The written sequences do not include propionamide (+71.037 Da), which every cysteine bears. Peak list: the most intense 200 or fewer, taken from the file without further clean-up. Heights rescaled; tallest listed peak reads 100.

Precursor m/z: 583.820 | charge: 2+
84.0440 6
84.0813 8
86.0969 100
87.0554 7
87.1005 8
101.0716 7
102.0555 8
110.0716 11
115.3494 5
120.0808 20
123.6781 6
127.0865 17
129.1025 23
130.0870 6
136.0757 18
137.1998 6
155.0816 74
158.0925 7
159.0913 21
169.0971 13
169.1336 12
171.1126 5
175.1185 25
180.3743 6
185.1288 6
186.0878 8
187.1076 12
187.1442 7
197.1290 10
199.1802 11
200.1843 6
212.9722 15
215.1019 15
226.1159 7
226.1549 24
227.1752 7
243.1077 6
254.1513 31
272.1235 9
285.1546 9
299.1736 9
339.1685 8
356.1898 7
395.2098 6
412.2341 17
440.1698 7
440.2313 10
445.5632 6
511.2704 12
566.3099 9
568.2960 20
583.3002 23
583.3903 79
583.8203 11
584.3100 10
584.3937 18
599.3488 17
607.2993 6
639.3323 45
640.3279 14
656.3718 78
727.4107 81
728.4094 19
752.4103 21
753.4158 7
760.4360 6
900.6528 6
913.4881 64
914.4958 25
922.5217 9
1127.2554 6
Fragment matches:
* 84.0440 = imm(E-H2O)
* 102.0555 = imm(E)
* 127.0865 = a2
* 155.0816 = b2
* 158.0925 = y1-NH3
* 159.0913 = imm(W)
* 169.1336 = int. PV-CO
* 175.1185 = y1
* 197.1290 = int. PV
* 226.1549 = a3
* 254.1513 = b3
* 412.2341 = a4
* 440.2313 = b4
* 511.2704 = b5
* 568.2960 = b6
* 583.8203 = parent^2
* 599.3488 = y5
* 656.3718 = y6
* 727.4107 = y7
* 728.4094 = y7 isotope
* 913.4881 = y8
* 914.4958 = y8 isotope
Sequences that fit:
1. GPVWAGPEVVR	99%
Molecular formula: C54H83N15O14 | Monoisotopic mass: 1165.6244 Da | Cleavages seen: 6 of 10 | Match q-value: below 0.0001 | Residues whose order the peaks leave open: G1-P2, P7-V10

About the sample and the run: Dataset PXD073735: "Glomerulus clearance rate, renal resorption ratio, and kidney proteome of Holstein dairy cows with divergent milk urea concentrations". The biological source of the sample is Bos taurus. Sample conditions: strain: German Holstein; material: kidney cortex and medulla; medium: total mixed ration, 15% crude protein. Enzymatic digestion was performed using trypsin. The instrument used was Q Exactive HF.